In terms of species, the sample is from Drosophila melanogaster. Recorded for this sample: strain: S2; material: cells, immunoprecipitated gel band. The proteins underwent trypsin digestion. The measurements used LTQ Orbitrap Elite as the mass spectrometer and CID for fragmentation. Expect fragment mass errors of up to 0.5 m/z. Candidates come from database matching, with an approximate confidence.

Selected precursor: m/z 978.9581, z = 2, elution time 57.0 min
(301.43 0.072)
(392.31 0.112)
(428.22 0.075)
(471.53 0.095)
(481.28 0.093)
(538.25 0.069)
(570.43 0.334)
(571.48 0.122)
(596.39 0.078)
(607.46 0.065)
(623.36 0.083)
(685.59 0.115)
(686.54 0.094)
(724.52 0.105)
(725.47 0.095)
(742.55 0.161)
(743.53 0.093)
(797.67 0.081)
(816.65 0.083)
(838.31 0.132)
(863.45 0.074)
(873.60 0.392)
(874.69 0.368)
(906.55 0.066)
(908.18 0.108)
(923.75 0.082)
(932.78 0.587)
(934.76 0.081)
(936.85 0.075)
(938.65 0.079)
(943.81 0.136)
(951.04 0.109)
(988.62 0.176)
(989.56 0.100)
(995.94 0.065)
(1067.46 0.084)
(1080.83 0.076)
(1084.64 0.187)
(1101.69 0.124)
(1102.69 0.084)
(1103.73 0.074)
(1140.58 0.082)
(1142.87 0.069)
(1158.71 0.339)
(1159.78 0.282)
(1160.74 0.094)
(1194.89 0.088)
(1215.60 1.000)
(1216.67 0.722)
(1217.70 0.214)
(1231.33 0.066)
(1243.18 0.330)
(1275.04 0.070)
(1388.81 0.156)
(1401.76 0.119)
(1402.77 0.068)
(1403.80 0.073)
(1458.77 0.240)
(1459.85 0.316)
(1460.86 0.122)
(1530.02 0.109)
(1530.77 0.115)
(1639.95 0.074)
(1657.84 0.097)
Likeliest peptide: GPTGDAGWGGIDGMDGLVGPK (confidence 0.99)
PTMs: none; Chemical formula: C84H129N23O29S; Monoisotopic mass: 1955.9047 Da; Cleavages seen: 12 of 20; Protein match: Viking, isoform A (vkg, Q9VMV5); Location: 1392-1412; Order not fixed by the main ion series: G1-D5, G16-V18, G19-K21
Peaks accounted for:
(301.43 0.072) <y3>
(392.31 0.112) <unassigned>
(428.22 0.075) <b5>
(471.53 0.095) <unassigned>
(481.28 0.093) <b6-H2O>
(538.25 0.069) <b7-H2O>
(570.43 0.334) <y6>
(571.48 0.122) <y6 isotope>
(596.39 0.078) <unassigned>
(607.46 0.065) <unassigned>
(623.36 0.083) <unassigned>
(685.59 0.115) <y7>
(686.54 0.094) <unassigned>
(724.52 0.105) <b8-H2O>
(725.47 0.095) <unassigned>
(742.55 0.161) <b8>
(743.53 0.093) <b8 isotope>
(797.67 0.081) <unassigned>
(816.65 0.083) <y8>
(838.31 0.132) <unassigned>
(863.45 0.074) <unassigned>
(873.60 0.392) <y9>
(874.69 0.368) <unassigned>
(906.55 0.066) <unassigned>
(908.18 0.108) <unassigned>
(923.75 0.082) <unassigned>
(932.78 0.587) <unassigned>
(934.76 0.081) <unassigned>
(936.85 0.075) <unassigned>
(938.65 0.079) <unassigned>
(943.81 0.136) <unassigned>
(951.04 0.109) <unassigned>
(988.62 0.176) <y10>
(989.56 0.100) <y10 isotope>
(995.94 0.065) <unassigned>
(1067.46 0.084) <unassigned>
(1080.83 0.076) <unassigned>
(1084.64 0.187) <b12 or y11-NH3>
(1101.69 0.124) <y11>
(1102.69 0.084) <y11 isotope>
(1103.73 0.074) <unassigned>
(1140.58 0.082) <unassigned>
(1142.87 0.069) <unassigned>
(1158.71 0.339) <y12>
(1159.78 0.282) <y12 isotope>
(1160.74 0.094) <unassigned>
(1194.89 0.088) <unassigned>
(1215.60 1.000) <y13>
(1216.67 0.722) <y13 isotope>
(1217.70 0.214) <unassigned>
(1231.33 0.066) <unassigned>
(1243.18 0.330) <unassigned>
(1275.04 0.070) <unassigned>
(1388.81 0.156) <unassigned>
(1401.76 0.119) <y14>
(1402.77 0.068) <y14 isotope>
(1403.80 0.073) <unassigned>
(1458.77 0.240) <y15>
(1459.85 0.316) <unassigned>
(1460.86 0.122) <unassigned>
(1530.02 0.109) <unassigned>
(1530.77 0.115) <unassigned>
(1639.95 0.074) <unassigned>
(1657.84 0.097) <unassigned>